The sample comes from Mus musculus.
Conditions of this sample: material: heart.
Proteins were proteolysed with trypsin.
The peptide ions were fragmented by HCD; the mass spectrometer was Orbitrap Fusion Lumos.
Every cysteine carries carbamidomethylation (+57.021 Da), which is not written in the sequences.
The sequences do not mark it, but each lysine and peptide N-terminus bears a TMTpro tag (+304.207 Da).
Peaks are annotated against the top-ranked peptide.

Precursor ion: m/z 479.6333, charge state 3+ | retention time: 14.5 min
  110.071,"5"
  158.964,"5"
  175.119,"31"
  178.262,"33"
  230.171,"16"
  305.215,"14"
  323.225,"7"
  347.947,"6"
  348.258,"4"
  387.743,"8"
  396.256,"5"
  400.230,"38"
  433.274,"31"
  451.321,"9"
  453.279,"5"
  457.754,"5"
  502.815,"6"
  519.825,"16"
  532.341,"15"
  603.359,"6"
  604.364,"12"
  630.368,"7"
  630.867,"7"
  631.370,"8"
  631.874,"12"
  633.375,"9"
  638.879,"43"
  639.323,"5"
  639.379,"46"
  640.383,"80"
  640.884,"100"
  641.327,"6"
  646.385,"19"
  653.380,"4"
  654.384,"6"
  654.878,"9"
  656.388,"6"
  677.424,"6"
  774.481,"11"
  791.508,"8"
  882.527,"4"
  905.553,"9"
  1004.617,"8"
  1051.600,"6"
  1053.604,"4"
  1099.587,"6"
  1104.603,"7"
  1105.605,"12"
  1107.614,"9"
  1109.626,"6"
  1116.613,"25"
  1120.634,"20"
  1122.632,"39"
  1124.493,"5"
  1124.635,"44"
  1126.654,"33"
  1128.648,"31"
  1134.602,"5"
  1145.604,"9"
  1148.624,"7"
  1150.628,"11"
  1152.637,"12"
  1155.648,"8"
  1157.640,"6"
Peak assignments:
175.119	y1
791.508	y4
396.256	y4++
905.553	y5
453.279	y5++
1004.617	y6
502.815	y6++
433.274	b1
532.341	b2
646.385	b3
677.424	y3-NH3
774.481	y4-NH3
387.743	y4-NH3++
305.215	tag ion
Call: QVNPSKR (secure)
Modified residues: only the fixed ones | Formula: C50[13C]14H111N15[15N]4O17 | Error: +1.7 ppm | Share of listed intensity explained: 18% | Bond coverage: 4 of 6 | Protein: Immunoglobulin-binding protein 1 (Igbp1, Q61249) | Protein positions: 93-99 | Species: Mus musculus | Residues whose order the peaks leave open: P4-K6